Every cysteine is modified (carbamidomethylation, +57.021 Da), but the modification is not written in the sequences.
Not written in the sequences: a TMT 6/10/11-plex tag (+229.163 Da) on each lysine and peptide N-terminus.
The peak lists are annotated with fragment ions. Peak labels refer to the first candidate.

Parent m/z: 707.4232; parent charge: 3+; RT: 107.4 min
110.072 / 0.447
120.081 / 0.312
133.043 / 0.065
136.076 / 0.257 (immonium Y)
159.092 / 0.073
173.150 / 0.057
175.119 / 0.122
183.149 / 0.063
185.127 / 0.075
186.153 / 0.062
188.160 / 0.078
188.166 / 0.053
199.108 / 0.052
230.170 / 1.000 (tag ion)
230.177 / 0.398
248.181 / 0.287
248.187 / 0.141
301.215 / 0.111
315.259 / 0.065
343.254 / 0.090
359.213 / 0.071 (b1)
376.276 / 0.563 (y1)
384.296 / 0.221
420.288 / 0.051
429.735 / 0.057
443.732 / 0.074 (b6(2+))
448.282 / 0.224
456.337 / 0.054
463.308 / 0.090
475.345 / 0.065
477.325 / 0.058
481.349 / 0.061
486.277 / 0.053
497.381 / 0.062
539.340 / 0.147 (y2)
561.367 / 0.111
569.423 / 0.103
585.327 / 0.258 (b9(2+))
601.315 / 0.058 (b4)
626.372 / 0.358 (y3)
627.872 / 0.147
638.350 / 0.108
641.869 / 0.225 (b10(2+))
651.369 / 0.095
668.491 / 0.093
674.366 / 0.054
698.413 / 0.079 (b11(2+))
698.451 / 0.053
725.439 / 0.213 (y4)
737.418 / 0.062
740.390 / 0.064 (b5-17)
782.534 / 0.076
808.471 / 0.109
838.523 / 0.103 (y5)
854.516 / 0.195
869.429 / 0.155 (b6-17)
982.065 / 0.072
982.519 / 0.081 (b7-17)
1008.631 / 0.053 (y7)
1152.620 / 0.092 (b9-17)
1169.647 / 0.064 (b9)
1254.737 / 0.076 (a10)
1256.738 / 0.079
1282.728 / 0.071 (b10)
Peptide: EGANREILGIIVSYK, 99%
PTMs: only the fixed ones
Formula: C90[13C]8H164N22[15N]2O27
Theoretical neutral mass: 2119.2407 Da
Precursor mass error: +3.3 ppm
Explained intensity: 45%
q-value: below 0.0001
Observed mass: 2119.248 Da

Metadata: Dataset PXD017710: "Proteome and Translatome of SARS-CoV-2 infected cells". Source species: Homo sapiens. Experimental condition: run type: fraction series; material: cells; fraction: 6. Proteins were cut into peptides with trypsin. Fragmentation by HCD; spectra measured on Q Exactive HF.